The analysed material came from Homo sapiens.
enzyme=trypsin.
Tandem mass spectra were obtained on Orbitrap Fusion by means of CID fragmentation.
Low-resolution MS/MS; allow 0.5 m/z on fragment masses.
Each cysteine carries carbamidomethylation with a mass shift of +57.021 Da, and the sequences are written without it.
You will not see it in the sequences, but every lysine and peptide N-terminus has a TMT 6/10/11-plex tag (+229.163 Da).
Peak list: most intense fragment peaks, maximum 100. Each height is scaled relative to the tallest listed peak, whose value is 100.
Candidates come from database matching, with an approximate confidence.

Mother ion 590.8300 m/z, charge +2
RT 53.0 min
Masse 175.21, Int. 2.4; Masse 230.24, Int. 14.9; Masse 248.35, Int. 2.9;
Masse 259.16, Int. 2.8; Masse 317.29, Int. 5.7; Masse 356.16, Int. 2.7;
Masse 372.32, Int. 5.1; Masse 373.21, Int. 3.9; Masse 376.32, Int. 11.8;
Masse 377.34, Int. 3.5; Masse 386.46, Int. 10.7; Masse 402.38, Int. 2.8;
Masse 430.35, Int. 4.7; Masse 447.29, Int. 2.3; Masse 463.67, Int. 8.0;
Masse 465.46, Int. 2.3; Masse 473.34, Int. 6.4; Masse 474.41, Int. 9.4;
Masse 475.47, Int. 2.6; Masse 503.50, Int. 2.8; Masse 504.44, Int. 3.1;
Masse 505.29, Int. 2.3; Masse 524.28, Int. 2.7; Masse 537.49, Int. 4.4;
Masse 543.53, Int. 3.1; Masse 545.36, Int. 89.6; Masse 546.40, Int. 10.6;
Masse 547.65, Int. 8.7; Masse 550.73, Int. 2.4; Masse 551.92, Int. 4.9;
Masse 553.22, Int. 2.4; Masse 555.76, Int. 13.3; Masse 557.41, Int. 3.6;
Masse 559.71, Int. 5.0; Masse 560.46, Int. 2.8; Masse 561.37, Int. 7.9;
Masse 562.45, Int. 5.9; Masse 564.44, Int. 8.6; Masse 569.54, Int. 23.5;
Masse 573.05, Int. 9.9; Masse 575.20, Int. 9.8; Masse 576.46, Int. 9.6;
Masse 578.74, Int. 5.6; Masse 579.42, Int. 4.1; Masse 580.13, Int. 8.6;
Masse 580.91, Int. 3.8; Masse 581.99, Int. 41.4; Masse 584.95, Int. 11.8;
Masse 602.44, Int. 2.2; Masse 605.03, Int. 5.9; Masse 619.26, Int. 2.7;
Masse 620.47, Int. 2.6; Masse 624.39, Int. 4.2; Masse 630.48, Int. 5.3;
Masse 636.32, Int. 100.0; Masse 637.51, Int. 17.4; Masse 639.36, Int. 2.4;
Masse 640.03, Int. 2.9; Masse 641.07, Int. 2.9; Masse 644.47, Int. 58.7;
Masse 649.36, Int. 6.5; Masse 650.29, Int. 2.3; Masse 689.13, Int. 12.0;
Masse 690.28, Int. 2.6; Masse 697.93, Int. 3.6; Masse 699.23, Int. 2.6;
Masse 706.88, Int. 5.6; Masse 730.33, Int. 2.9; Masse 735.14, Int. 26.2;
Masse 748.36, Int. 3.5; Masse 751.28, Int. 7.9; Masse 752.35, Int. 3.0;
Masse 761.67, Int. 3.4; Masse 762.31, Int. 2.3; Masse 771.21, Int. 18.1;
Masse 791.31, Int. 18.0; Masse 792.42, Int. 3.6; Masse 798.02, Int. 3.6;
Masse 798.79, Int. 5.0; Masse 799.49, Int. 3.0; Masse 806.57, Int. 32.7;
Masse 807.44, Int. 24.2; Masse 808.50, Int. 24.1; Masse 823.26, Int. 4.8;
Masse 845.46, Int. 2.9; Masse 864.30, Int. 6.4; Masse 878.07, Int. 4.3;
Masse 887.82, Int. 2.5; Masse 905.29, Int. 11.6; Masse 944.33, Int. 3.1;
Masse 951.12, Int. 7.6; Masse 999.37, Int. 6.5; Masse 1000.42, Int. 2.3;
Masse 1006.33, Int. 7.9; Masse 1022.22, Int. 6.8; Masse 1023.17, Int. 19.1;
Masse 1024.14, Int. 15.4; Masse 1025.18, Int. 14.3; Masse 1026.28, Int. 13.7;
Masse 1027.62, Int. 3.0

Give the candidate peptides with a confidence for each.
SIDVFNTR
Chance of being right: 99%

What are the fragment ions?
175.21 = y1, 259.16 = y2-NH3, 317.29 = b1, 376.32 = y6²⁺, 430.35 = b2, 545.36 = b3, 546.40 = b3 isotope, 581.99 = prec-H2O²⁺, 619.26 = y5-NH3, 636.32 = y5, 637.51 = y5 isotope, 644.47 = b4, 751.28 = y6, 752.35 = y6 isotope, 791.31 = b5, 792.42 = b5 isotope, 905.29 = b6